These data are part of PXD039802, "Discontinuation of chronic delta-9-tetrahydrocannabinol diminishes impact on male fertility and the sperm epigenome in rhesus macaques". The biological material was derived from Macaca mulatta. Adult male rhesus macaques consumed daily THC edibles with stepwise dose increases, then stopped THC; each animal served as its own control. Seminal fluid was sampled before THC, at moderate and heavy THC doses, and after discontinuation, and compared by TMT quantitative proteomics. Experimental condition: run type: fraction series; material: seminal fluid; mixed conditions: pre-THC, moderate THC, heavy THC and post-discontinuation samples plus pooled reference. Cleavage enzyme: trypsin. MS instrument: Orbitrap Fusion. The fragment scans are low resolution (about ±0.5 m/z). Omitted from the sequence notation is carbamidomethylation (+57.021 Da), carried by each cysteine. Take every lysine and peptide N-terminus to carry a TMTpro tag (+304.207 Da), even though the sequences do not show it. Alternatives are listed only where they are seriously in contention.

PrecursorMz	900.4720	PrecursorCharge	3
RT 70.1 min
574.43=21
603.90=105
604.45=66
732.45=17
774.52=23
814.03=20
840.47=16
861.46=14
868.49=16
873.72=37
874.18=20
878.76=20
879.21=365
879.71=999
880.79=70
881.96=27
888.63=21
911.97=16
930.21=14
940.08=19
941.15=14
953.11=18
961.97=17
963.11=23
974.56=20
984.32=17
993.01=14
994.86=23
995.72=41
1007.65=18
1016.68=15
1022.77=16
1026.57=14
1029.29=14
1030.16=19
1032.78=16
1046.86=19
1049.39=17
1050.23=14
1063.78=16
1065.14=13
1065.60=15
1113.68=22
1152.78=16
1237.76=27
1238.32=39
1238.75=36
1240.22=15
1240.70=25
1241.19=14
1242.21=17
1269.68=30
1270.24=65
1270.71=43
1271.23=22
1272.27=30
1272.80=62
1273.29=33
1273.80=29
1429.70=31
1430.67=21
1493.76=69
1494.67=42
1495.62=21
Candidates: {"GLVTVKPCYNYCSNIM[Oxidation]R": "90%"}
Monoisotopic mass: 2698.3890 Da
Protein: Glypican-4 (GPC4, G7NRL5)
Position in protein: 259-275
Taxon: Macaca mulatta
Stretches of unproven order: G1-V3, T4-V5, P7-Y9, N10-R17
Fragment ions: {"1493.76": "y11", "574.43": "b3", "774.52": "b5", "603.90": "b6++", "814.03": "b9++", "1494.67": "y11 iso1"}